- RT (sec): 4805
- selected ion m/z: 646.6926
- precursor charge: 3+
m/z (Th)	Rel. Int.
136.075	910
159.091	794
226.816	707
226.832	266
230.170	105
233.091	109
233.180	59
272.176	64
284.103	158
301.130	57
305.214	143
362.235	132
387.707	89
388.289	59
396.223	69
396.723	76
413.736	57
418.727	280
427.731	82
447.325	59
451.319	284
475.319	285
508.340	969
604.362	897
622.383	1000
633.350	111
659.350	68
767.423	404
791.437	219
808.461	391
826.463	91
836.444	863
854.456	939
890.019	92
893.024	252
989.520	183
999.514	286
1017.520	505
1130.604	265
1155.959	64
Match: (+304.21)-GLEYSYLWNGK(+304.21)
Estimated confidence: very high, 99%
Lower-ranked matches: none close
Modified residues: a TMTpro tag on the N-terminus and a TMTpro tag on K11 | Backbone bonds with an ion: 10 of 10 | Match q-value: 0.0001 | From protein: ABC transporter, ATP-binding protein (lolD2, Q6MIJ0) | Residues: 9-19 | Stretches of unproven order: none
Fragment ions: y1 = 451.32, y2 = 508.34, y3 = 622.38, y4 = 808.46, b1 = 362.24, b2 = 475.32, b3 = 604.36, b4 = 767.42, b5 = 854.46, b6 = 1017.52, b7 = 1130.60, y4-NH3 = 791.44, y4-NH3++ = 396.22, b5-H2O = 836.44, b6-H2O = 999.51, a2 = 447.33, a5 = 826.46, a6 = 989.52, internal-WN = 301.13, imm(Y) = 136.08, imm(W) = 159.09, tag ion = 305.21

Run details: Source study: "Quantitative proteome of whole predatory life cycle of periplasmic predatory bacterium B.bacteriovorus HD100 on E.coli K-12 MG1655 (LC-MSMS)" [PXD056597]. The biological material was derived from Bdellovibrio bacteriovorus HD100. Experimental condition: strain: HD100 and K-12 MG1655; material: cell pellet; genotype: wild type; medium: Ca/HEPES buffer. Digestion enzyme: trypsin. Acquisition was done on Orbitrap Fusion Lumos.